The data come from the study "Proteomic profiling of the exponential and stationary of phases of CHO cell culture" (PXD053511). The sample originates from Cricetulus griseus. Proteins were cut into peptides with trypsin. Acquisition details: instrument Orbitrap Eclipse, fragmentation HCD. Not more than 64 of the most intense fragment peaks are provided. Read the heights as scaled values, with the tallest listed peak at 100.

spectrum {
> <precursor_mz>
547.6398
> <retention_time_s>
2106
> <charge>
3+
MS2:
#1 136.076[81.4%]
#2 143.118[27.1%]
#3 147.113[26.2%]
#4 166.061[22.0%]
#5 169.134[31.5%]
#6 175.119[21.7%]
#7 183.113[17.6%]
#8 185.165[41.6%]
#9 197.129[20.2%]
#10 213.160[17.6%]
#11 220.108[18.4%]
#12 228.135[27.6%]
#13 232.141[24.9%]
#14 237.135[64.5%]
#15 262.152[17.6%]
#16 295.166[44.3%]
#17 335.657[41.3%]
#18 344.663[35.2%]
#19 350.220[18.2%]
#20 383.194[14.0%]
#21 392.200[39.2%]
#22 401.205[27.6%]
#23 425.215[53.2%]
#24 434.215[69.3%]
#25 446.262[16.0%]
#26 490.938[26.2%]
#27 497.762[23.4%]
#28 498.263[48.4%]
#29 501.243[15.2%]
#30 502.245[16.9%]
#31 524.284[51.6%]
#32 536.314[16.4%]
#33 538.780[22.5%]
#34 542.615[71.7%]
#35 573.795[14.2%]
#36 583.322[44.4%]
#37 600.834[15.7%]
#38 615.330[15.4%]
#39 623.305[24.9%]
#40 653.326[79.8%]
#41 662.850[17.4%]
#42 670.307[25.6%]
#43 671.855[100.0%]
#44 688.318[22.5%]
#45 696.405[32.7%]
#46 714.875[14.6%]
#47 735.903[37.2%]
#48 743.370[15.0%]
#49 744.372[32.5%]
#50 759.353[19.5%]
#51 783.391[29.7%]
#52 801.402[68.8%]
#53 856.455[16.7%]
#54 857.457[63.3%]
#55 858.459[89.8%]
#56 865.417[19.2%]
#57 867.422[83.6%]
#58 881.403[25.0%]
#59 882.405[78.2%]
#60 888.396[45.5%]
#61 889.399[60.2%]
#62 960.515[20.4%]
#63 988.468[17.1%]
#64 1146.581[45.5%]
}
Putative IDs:
- AVKPVGETYIHEGLK (very high)
Elemental formula: C75H121N19O22 | Backbone bonds with an ion: 9 of 14 | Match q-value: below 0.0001 | Neutral mass: 1639.898 Da | Stretches of unproven order: A1-V2, P4-V5, G6-E7, T8-Y9, G13-L14
Explained peaks: 136.076 (Imm-Y), 143.118 (a2), 147.113 (y1), 383.194 (int. PVGE), 446.262 (y4), 490.938 (y13+++), 573.795 (y10++), 583.322 (y5), 662.850 (b12++), 671.855 (y12++), 696.405 (y6), 735.903 (y13++), 960.515 (y8), 1146.581 (y10)
Probably co-isolated: VHIEIGPDGR/2 at m/z 546.79, with 175.119 (y1), 232.141 (y2), 237.135 (b2), 350.220 (b3), 501.243 (y5), 743.370 (y7), 856.455 (y8)